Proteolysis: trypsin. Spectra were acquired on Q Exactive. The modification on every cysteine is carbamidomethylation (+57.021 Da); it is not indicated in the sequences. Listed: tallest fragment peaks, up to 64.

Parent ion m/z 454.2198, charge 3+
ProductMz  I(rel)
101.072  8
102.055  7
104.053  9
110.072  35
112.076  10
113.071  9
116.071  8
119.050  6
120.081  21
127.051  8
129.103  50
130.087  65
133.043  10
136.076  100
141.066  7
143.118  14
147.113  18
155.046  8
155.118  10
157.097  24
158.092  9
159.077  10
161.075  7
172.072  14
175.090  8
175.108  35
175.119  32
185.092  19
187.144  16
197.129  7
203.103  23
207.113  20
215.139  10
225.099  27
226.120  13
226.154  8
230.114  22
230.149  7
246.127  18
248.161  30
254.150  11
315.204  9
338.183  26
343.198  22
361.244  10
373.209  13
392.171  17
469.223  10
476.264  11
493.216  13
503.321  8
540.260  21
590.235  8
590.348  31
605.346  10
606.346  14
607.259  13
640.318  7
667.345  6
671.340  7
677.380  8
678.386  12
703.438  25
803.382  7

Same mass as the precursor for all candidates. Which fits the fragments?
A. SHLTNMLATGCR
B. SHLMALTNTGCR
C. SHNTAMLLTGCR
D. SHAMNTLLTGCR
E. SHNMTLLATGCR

Candidate B: SHLMALTNTGCR. The b and y ions that match come to 5 for A, 8 for B, 4 for C, 4 for D and 4 for E.

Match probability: 0.99
Fragment ions: y1 175.119, y3 392.171, y4 493.216, y5 607.259, b2 225.099, b3 338.183, b4 469.223, b5 540.260, y1-NH3 158.092, y5-NH3 590.235, y7-H2O 803.382, immonium M 104.053, immonium H 110.072, immonium C(cam) 133.043